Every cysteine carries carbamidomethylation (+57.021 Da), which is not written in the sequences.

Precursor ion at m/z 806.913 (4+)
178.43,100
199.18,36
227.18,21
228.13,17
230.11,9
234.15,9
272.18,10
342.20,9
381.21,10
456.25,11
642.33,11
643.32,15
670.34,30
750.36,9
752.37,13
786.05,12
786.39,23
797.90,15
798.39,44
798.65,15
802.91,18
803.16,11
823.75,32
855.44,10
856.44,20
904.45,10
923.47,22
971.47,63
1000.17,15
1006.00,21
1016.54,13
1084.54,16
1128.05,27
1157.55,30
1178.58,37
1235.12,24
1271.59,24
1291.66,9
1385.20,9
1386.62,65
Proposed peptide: INTQWLLTSGTTEANAW(kyn)KSTLVGHDTFTK
Confidence in the match: very low
Precursor neutral mass: 3223.623 Da
Annotated peaks:
mz,ion
904.45,y8
1084.54,y20^2+
1128.05,y21^2+
752.37,y21^3+
1178.58,y22^2+
786.05,y22^3+
1235.12,y23^2+
823.75,y23^3+
1291.66,y24^2+
923.47,y25^3+
228.13,b2
643.32,b5
786.39,y22^3+ M+1

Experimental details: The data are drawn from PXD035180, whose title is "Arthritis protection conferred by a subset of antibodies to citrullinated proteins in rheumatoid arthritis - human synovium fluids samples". Sample organism: Homo sapiens. Experimental condition: material: synovial fluid, immunoprecipitated; clinical group: rheumatoid arthritis. The peptides result from digestion with trypsin. Acquired on Orbitrap Fusion Lumos with HCD.